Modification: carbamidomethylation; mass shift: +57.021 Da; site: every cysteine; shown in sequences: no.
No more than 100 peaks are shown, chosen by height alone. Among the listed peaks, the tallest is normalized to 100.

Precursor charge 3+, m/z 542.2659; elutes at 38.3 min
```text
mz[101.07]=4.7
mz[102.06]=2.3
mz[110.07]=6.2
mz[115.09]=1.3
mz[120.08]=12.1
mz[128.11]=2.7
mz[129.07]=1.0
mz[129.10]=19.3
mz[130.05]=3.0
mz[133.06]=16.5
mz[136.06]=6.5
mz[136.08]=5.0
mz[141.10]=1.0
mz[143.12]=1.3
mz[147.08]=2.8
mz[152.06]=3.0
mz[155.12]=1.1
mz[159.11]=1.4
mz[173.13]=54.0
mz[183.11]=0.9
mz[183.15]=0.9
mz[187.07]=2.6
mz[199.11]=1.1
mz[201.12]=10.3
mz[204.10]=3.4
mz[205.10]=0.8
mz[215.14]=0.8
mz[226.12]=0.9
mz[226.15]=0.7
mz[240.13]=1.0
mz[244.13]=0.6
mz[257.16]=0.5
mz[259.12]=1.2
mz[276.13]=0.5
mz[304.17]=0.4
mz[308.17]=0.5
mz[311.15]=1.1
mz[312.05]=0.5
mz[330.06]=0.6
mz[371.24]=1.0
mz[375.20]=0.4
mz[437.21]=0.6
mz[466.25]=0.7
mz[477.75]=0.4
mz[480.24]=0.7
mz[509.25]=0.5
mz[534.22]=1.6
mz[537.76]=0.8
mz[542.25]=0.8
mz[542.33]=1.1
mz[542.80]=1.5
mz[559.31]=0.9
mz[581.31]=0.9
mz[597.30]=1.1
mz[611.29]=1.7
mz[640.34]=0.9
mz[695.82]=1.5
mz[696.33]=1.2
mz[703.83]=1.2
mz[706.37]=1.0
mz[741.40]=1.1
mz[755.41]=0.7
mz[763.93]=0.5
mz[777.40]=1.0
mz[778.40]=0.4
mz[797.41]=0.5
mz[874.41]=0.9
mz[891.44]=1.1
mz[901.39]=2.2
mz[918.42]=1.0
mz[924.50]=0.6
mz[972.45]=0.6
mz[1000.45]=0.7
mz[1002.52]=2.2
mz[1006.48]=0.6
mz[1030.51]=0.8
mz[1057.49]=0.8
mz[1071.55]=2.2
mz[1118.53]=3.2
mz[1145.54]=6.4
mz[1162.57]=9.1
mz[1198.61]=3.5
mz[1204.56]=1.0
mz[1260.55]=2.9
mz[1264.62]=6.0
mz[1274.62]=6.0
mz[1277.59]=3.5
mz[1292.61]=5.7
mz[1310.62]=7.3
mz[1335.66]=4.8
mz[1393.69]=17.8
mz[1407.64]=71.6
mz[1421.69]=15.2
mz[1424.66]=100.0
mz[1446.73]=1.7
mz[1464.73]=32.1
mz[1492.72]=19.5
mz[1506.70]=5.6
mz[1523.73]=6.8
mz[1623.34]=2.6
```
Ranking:
1. TVFDRDNNRVGFAN, 0.99
Mods: none; Calculated mass: 1623.7754 Da; Mass error: +0.3 ppm; Bond coverage: 10 of 13; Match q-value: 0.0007; Protein: Cathepsin D (Ctsd, P18242); Position in protein: 393-406; Protein's organism: Mus musculus; Residues the ladder does not order: R5-D6, N8-R9, V10-G11
Annotation: 1424.66 = y(12) | 1407.64 = y(12)-NH3 | 173.13 = a(2) | 1464.73 = a(13) | 1492.72 = b(13) | 1393.69 = a(12) | 133.06 = y(1) | 1421.69 = b(12) | 120.08 = Imm-F | 201.12 = b(2) | 1162.57 = y(10) | 1523.73 = y(13) | 1145.54 = y(10)-NH3 | 1274.62 = b(11) | 1506.70 = y(13)-NH3 | 1277.59 = y(11) | 204.10 = y(2) | 1118.53 = b(9) | 1260.55 = y(11)-NH3 | 187.07 = y(2)-NH3 | 703.83 = y(12)-H2O++ | 891.44 = y(8) | 777.40 = y(7) | 183.11 = b(2)-H2O | 874.41 = y(8)-NH3 | 205.10 = internal GF | 276.13 = internal GFA | 375.20 = internal VGFA | 778.40 = y(7) 13C | 304.17 = internal VGF

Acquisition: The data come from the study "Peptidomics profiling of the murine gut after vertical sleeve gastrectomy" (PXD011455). The sample material stems from Mus musculus. Prep note: protease digestion skipped. Acquisition was done on Q Exactive.